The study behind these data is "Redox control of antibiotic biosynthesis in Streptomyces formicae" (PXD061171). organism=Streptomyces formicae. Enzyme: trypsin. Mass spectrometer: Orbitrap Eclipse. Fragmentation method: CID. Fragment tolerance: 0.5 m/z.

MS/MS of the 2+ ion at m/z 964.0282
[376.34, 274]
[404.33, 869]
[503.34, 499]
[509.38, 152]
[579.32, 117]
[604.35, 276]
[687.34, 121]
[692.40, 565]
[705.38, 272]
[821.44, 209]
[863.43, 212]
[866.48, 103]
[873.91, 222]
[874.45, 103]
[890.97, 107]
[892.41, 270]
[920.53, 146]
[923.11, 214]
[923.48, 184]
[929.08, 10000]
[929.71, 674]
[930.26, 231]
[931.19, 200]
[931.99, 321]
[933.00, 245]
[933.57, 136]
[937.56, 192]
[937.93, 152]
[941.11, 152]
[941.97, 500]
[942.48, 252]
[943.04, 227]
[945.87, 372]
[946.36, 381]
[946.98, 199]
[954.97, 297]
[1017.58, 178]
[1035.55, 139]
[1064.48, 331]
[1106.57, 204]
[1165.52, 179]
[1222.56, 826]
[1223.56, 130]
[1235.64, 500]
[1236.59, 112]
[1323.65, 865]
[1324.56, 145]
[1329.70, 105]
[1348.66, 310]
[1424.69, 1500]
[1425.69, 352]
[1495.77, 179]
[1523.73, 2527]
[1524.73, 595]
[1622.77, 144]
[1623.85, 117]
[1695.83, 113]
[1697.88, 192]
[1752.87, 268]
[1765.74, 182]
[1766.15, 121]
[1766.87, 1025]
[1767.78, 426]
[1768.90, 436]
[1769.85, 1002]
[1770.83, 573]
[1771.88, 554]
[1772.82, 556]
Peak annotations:
  1523.73 y15
  1424.69 y14
  404.33 b1
  1323.65 y13
  1222.56 y12
  1524.73 y15 isotope
  692.40 y6
  1235.64 b10
  503.34 b2
  1425.69 y14 isotope
  1064.48 y10
  1348.66 b11
  954.97 prec-H2O^2
  604.35 b3
  376.34 a1
  705.38 b4
  892.41 y8
  1752.87 b15
  863.43 b6
  821.44 y7
  1106.57 b9
  1495.77 b12
  1017.58 b8-H2O
  1324.56 y13 isotope
  1035.55 b8
  1223.56 y12 isotope
  1236.59 b10 isotope
  874.45 y8-H2O
Leading candidate: (tmtpro)-VVTTGTTAAELFAGER
Estimated confidence: high, 99%
Error: +1.8 ppm
Bonds covered: 11 of 15
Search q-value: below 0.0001
Protein match: Threonine--tRNA ligase (thrS, A0A291Q4A5)
Organism: Streptomyces formicae
Order not fixed by the main ion series: G5-T6, T7-A8, A13-E15